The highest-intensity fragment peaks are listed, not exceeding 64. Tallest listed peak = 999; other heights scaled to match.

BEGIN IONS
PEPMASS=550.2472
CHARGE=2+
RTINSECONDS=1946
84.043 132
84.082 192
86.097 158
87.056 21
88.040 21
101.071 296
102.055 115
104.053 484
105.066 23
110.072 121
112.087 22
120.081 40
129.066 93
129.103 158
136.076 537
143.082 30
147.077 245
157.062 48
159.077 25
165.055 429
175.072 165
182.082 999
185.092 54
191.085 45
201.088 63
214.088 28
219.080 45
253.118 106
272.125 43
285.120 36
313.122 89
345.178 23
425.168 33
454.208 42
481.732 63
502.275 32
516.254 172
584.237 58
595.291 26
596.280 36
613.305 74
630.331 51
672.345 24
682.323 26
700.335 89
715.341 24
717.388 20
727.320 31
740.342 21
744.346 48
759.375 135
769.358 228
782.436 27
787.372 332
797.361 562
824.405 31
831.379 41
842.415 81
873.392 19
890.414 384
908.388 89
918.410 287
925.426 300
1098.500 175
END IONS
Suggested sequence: SSQGRPSSMY
Certainty: high
Modified residues: none
Molecular formula: C44H70N14O17S
Calculated mass: 1098.4764 Da
Error: +3.1 ppm
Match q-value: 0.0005
Precursor neutral mass: 1098.480 Da
Stretches of unproven order: none
Peak assignments: 182.08: y1, 313.12: y2, 584.24: y5, 740.34: y6, 797.36: y7, 925.43: y8, 175.07: b2, 516.25: b5, 613.31: b6, 700.34: b7, 787.37: b8, 918.41: b9, 908.39: y8-NH3, 454.21: y8-H2O 2+, 157.06: b2-H2O, 285.12: b3-H2O, 595.29: b6-H2O, 596.28: b6-NH3, 682.32: b7-H2O, 769.36: b8-H2O, 147.08: a2, 672.35: a7, 759.38: a8, 890.41: a9, 185.09: internal PS, 191.09: internal SM-CO, 219.08: internal SM, 272.13: internal PSS, 101.07: immonium Q, 104.05: immonium M, 112.09: immonium R-NH3, 136.08: immonium Y

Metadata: This sample is of Homo sapiens origin. The sample: extract: MHC class I immunoprecipitated peptides. Digestion: none; peptides measured without protease treatment. The data come from orbitrap.